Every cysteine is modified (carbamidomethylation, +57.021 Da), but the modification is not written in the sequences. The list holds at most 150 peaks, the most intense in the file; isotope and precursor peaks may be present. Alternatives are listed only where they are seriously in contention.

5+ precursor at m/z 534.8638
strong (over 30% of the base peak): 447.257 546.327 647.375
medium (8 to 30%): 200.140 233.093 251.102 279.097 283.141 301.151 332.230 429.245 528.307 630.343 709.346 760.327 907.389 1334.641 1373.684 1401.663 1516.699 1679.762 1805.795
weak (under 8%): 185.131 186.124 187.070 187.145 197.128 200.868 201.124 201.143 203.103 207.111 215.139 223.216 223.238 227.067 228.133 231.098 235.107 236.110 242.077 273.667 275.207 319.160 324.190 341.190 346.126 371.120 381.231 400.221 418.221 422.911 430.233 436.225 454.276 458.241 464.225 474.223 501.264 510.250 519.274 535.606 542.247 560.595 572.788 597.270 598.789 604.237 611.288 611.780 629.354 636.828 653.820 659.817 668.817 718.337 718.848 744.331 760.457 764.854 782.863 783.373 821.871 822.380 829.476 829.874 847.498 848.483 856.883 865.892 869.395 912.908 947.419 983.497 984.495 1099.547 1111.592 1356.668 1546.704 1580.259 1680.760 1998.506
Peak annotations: 275.207 = y2 +KK, 332.230 = y3 +G, 447.257 = y4 +N[Deamidated], 546.327 = y5 +V, 273.667 = y5^2, 647.375 = y6 +T, 324.190 = y6^2, 760.457 = y7 +L, 847.498 = y8 +S, 279.097 = b2 +YD, 604.237 = b5 +STH, 760.327 = b7 +GV, 907.389 = b8 +F, 611.288 = b11^2 +KGE, 1334.641 = b12 +I, 718.337 = b13^2 +T, 782.863 = b14^2 +E, 1679.762 = b15 +D, 560.595 = b15^3, 429.245 = y4-H2O, 430.233 = y4-NH3, 629.354 = y6-H2O, 630.343 = y6-NH3, 829.476 = y8-H2O, 659.817 = y13-H2O^2, 709.346 = b13-H2O^2, 1546.704 = b14-H2O, 1805.795 = b17-H2O, 947.419 = b18-NH3^2, 251.102 = a2, 186.124 = KG internal, 187.070 = GE internal, 187.145 = IT-CO internal, 197.128 = IT-H2O internal, 201.124 = SL internal, 203.103 = TE-CO internal, 215.139 = IT internal, 231.098 = TE internal, 301.151 = N[Deamidated]GK internal, 346.126 = TED internal, 400.221 = VN[Deamidated]GK internal, 1680.760 = b15 iso1
Plausible peptides:
1. YDSTHGVFKGEITEDGSSLTVN[Deamidated]GKK - 85%
PTMs: deamidation on N22
Chemical formula: C115H180N30O43
Calculated monoisotopic mass: 2669.2821 Da
Mass error: +0.2 ppm
Explained intensity: 66%
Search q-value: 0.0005
Neutral mass: 2669.283 Da
Order taken from the database: Y1-D2, S3-H5, G6-V7, K9-E11, G16-S17

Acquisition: Source organism: Verticillium dahliae JR2. The study tests whether the clock proteins Frq and Frh of the plant pathogenic fungus Verticillium dahliae form a complex, and whether this depends on arginine 806 of Frh. GFP pull-downs from strains expressing Frh-GFP or Frh(R806H)-GFP were compared with a wild-type control carrying free GFP, in three biological replicates. Experimental condition: strain: JR2; material: mycelium; medium: simulated xylem medium; time: 2 days; extract: GFP pull-down eluate. The sample was digested using trypsin. Source instrument: Q Exactive HF. Peaks come from MaxQuant's processed lists, in which most multiply charged fragments are given as 1+.